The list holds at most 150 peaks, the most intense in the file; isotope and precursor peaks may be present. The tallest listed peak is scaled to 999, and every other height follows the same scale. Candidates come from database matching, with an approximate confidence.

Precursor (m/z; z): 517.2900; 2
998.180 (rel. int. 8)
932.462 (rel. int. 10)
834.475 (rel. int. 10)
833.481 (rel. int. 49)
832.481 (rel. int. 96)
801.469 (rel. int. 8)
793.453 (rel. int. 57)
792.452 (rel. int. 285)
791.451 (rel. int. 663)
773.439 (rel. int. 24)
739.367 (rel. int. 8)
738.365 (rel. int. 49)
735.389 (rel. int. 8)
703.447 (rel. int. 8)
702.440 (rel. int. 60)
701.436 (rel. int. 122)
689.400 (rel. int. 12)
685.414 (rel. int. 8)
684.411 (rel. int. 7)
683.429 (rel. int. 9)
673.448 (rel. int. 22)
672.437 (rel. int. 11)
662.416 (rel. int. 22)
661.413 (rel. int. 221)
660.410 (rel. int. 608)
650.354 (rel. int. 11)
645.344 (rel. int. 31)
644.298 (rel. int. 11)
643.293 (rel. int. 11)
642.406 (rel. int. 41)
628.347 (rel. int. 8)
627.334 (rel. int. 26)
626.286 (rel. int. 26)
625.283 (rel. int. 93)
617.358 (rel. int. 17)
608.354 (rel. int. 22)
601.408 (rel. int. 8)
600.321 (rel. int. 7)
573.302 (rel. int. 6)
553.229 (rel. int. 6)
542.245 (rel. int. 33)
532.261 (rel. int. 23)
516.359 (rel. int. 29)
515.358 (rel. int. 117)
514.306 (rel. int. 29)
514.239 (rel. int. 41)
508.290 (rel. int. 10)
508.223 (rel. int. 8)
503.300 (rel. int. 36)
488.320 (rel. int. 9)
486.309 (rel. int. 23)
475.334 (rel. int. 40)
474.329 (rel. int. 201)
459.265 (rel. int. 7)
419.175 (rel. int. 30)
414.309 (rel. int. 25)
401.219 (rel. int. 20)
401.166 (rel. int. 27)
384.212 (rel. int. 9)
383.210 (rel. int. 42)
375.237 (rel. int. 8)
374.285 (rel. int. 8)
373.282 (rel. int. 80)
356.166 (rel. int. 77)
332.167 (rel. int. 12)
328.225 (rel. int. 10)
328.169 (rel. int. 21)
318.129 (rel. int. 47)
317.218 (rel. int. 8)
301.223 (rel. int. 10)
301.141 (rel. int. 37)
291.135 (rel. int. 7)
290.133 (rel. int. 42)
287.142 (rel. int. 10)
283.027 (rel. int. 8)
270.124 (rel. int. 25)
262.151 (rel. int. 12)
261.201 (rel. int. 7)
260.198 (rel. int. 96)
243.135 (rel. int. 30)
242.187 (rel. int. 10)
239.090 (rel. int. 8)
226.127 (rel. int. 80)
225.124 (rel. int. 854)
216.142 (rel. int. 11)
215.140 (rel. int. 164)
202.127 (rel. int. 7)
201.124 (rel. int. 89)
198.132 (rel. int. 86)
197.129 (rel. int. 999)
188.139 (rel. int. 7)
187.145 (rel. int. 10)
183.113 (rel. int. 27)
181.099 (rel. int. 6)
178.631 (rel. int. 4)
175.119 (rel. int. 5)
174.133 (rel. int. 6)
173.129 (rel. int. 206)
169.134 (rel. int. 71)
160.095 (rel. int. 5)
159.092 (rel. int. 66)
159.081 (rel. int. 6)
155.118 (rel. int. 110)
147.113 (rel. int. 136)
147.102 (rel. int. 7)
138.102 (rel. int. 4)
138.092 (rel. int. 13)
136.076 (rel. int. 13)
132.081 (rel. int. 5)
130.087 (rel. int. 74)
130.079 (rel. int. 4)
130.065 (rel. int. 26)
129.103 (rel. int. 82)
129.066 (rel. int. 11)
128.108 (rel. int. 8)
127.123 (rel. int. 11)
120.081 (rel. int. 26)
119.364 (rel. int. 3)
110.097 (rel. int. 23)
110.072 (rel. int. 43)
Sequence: (ac)-SLMWTLLK (0.99)
Modifications: acetylation on the N-terminus; Calculated mass: 1032.5678 Da; Mass error: -2.3 ppm; Explained intensity: 58%; Backbone bonds with an ion: 6 of 7; Neutral mass: 1032.565 Da; Order not shown by the fragments: S1-L2
Peak assignments: 147.11 (y1), 260.20 (y2), 373.28 (y3), 474.33 (y4), 660.41 (y5), 791.45 (y6), 243.14 (b2), 129.10 (y1-H2O), 130.09 (y1-NH3), 242.19 (y2-H2O), 642.41 (y5-H2O), 773.44 (y6-H2O), 225.12 (b2-H2O), 356.17 (b3-H2O), 542.25 (b4-H2O), 643.29 (b5-H2O), 215.14 (a2), 508.29 (parent-H2O^2+), 290.13 (int. MW-CO), 318.13 (int. MW), 328.23 (int. TLL), 383.21 (int. WTL-H2O), 401.17 (int. MWT-H2O), 401.22 (int. WTL), 419.18 (int. MWT), 514.31 (int. WTLL), 532.26 (int. LMWT), 159.09 (immonium W), 160.10 (immonium W isotope), 216.14 (a2 isotope), 226.13 (b2-H2O isotope), 261.20 (y2 isotope), 291.14 (int. MW-CO isotope), 374.29 (y3 isotope), 384.21 (int. WTL-H2O isotope), 475.33 (y4 isotope), 661.41 (y5 isotope), 662.42 (y5 2nd isotope), 792.45 (y6 isotope), 793.45 (y6 2nd isotope)

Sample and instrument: Species of origin: Homo sapiens. Proteins were cut into peptides with trypsin. The peptide ions were fragmented by HCD.